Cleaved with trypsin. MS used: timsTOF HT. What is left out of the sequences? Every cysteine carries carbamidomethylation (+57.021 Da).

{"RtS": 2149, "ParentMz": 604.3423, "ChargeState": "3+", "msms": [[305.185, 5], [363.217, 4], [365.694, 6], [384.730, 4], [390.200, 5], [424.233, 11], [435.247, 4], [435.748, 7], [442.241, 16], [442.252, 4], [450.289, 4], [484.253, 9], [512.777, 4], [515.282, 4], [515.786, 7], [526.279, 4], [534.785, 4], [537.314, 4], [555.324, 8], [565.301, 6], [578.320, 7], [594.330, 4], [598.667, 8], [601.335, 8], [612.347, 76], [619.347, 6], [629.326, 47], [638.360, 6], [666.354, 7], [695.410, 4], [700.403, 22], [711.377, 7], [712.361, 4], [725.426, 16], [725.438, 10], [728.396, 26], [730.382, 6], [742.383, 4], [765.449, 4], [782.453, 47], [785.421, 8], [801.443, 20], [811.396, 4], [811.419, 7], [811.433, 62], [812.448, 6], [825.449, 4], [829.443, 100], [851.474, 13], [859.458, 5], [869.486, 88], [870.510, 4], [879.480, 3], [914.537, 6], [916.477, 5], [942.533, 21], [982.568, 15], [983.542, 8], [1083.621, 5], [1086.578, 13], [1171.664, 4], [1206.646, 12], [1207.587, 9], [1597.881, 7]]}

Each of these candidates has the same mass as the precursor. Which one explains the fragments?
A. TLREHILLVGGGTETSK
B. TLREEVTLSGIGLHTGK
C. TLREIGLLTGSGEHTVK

B, i.e. TLREEVTLSGIGLHTGK. Matched ions (b and y): 0 for A, 17 for B and 0 for C.

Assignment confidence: 0.99
Ion assignments:
- y3, 305.185
- y4, 442.241
- y5, 555.324
- y6, 612.347
- y7, 725.426
- y7²⁺, 363.217
- y8, 782.453
- y9, 869.486
- y9²⁺, 435.247
- y10, 982.568
- y11, 1083.621
- b5, 629.326
- b6, 728.396
- b7, 829.443
- b8, 942.533
- b9²⁺, 515.282
- b10, 1086.578
- y4-H2O, 424.233
- y5-H2O, 537.314
- y6-H2O, 594.330
- y9-H2O, 851.474
- b6-NH3, 711.377
- b7-H2O, 811.433
- b10-H2O²⁺, 534.785
- a5, 601.335
- a6, 700.403
- a7, 801.443
- a8, 914.537
- parent-NH3³⁺, 598.667